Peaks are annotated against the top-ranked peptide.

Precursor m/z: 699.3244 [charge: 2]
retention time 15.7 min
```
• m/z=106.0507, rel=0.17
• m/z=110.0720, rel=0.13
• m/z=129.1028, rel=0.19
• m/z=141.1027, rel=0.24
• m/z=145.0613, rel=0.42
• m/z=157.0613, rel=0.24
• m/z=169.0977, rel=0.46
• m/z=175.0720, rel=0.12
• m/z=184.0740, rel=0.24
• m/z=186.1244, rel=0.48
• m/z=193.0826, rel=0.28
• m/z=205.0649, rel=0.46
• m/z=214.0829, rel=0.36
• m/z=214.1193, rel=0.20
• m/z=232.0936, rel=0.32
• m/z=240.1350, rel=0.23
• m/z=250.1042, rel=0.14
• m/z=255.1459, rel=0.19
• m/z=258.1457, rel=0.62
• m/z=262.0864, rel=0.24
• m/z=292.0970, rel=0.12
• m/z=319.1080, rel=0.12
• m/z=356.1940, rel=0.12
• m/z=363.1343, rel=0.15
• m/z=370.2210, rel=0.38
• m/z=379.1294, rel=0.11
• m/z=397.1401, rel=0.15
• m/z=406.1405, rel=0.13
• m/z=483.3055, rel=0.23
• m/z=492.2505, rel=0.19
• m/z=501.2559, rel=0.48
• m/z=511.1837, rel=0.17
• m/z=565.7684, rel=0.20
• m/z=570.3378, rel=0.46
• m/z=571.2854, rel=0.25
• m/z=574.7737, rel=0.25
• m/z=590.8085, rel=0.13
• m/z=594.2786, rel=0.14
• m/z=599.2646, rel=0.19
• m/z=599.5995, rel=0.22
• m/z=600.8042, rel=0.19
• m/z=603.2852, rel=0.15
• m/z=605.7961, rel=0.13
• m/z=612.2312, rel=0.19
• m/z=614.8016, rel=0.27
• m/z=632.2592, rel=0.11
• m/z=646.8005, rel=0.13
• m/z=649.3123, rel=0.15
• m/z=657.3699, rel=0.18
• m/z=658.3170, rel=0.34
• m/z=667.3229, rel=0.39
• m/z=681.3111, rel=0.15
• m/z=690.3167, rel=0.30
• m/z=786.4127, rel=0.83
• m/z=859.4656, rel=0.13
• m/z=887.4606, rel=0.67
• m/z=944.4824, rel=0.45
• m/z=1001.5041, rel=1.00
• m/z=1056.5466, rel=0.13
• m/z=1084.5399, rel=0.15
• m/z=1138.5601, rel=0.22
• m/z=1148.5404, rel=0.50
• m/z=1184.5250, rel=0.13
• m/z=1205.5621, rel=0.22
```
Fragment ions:
106.05 y(1)
193.08 y(2)
250.10 y(3)
397.14 y(4)
511.18 y(6)
612.23 y(7)
1184.53 y(12)
214.12 b(2)
370.22 b(3)
483.31 b(4)
570.34 b(5)
657.37 b(6)
786.41 b(7)
887.46 b(8)
944.48 b(9)
1001.50 b(10)
501.26 b(10)^2
1148.54 b(11)
574.77 b(11)^2
1205.56 b(12)
603.29 b(12)^2
646.80 b(13)^2
175.07 y(2)-H2O
232.09 y(3)-H2O
379.13 y(4)-H2O
492.25 b(10)-H2O^2
1084.54 b(11)-CH4SO
565.77 b(11)-H2O^2
594.28 b(12)-H2O^2
186.12 a(2)
859.47 a(8)
667.32 p-CH4SO^2
690.32 p-H2O^2
145.06 internal GS
205.06 internal GM[+15.9949]
262.09 internal GGM[+15.9949]
292.10 internal M[+15.9949]GS
319.11 internal GGM[+15.9949]G
363.13 internal TGGM[+15.9949]
Likeliest peptide: NVRLSSETGGM[+15.9949]GSS, 99%
Modifications: oxidation on M11
Molecular formula: C53H92N18O24S
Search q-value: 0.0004
Source protein: Poly(rC)-binding protein 2 (Pcbp2, Q61990)
Location: 349-362
Protein's organism: Mus musculus
Measured neutral mass: 1396.634 Da

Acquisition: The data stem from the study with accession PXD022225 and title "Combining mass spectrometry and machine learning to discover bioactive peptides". Biological source: Mus musculus. Sample details: material: brain; strain: C57BL/KS; genotype: Lepr db/+; health: lean control; time: age 15 weeks. The peptides were not produced by a protease digestion step. Precursors were fragmented using HCD.